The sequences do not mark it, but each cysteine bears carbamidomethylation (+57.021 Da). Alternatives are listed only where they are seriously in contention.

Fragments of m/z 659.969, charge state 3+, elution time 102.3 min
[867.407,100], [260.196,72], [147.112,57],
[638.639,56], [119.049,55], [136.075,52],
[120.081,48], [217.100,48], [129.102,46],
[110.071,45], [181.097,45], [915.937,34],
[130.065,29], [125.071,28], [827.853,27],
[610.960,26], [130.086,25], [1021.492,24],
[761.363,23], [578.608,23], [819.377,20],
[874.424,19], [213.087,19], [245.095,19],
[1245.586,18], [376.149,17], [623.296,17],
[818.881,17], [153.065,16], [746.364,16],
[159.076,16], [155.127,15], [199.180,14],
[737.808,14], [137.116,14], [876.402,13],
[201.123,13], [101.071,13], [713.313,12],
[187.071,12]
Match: M[Oxidation]PPDYISHFQEQNDLK (confidence 0.99)
Modified residues: oxidation on M1; Molecular formula: C87H128N22O29S; Theoretical neutral mass: 1976.8938 Da; Share of listed intensity explained: 77%; Backbone bonds with an ion: 10 of 15; From protein: Inositol polyphosphate 4-phosphatase type II (INPP4B, O15327)
Peak assignments:
m/z 101.071: imm Q
m/z 110.071: imm H
m/z 120.081: imm F
m/z 129.102: y1-H2O
m/z 130.086: y1-NH3
m/z 136.075: imm Y
m/z 147.112: y1
m/z 181.097: b2-CH4SO
m/z 201.123: int(IS)
m/z 213.087: int(PD)
m/z 217.100: a2
m/z 245.095: b2
m/z 260.196: y2
m/z 376.149: int(PDY)
m/z 578.608: y14+++
m/z 610.960: y15+++
m/z 623.296: y10++
m/z 638.639: parent-CH4SO+++
m/z 746.364: y6
m/z 761.363: y12++
m/z 818.881: y13++
m/z 819.377: y13++ M+1
m/z 867.407: y14++
m/z 874.424: y7
m/z 915.937: y15++
m/z 1021.492: y8
m/z 1245.586: y10

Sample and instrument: Taxonomy: Homo sapiens. Peptides were produced with trypsin as the protease. Ion dissociation was performed by HCD.